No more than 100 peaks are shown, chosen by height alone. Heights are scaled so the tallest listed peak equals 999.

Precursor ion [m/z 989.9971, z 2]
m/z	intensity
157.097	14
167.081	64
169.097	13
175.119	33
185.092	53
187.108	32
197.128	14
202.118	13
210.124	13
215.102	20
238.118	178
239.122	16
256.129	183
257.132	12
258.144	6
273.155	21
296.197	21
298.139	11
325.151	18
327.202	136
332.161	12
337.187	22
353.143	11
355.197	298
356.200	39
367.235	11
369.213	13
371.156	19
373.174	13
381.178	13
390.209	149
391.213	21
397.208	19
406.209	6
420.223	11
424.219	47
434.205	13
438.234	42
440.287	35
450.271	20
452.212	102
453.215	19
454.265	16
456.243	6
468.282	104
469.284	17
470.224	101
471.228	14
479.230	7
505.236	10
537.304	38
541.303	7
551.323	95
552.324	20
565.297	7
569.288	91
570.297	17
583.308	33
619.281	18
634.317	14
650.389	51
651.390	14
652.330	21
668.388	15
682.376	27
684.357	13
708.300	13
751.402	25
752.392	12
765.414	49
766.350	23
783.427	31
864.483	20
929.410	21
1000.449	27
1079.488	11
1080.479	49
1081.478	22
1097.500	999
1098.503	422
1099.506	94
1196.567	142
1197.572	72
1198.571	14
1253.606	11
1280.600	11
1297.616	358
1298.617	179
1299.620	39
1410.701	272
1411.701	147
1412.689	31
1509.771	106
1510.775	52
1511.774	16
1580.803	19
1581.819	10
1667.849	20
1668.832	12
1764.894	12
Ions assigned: 1097.500: y9 | 1098.503: y9 iso1 | 1297.616: y11 | 355.197: VPSA internal | 1410.701: y12 | 256.129: PSA internal | 1298.617: y11 iso1 | 238.118: PSA-H2O internal | 390.209: y3 | 1411.701: y12 iso1 | 1196.567: y10 | 1509.771: y13 | 468.282: PSAVI internal | 452.212: b5-H2O | 470.224: b5 | 1099.506: y9 iso2 | 569.288: b6 | 1197.572: y10 iso1 | 167.081: PS-H2O internal | 185.092: PS internal | 1510.775: y13 iso1 | 765.414: b8-H2O | 1080.479: y9-NH3 | 1299.620: y11 iso2 | 356.200: VPSA internal iso1 | 175.119: y1 | 187.108: a2 | 783.427: b8 | 682.376: b7 | 1000.449: y8 | 766.350: y6 | 1081.478: y9-NH3 iso1 | 391.213: y3 iso1 | 929.410: y7 | 1667.849: y15 | 864.483: b9-H2O | 215.102: b2 | 1580.803: y14 | 453.215: b5-H2O iso1 | 619.281: y5 | 469.284: PSAVI internal iso1 | 1511.774: y13 iso2 | 239.122: PSA-H2O internal iso1 | 471.228: b5 iso1 | 1198.571: y10 iso2 | 197.128: VP internal | 157.097: PS-CO internal | 369.213: TVPA internal | 169.097: PA internal | 381.178: b4-H2O | 708.300: PAYFND internal | 332.161: PAY internal | 257.132: PSA internal iso1 | 1764.894: y16 | 1280.600: y11-NH3 | 1079.488: y9-H2O | 1581.819: y14 iso1 | 505.236: y4 | 479.230: PAYF internal | 258.144: SAV internal
Candidate sequences:
1. DVPSAVITVPAYFNDSQR 0.99
Error: +0.0 ppm
Intensity explained: 84%
Residues the ladder does not order: D1-V2, S16-Q17

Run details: The analysed material came from Phaeocystis antarctica. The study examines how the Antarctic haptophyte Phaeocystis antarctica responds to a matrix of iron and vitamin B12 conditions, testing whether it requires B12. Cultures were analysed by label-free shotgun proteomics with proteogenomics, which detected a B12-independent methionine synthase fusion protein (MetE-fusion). Proteins were digested with trypsin. These spectra were measured on Q Exactive.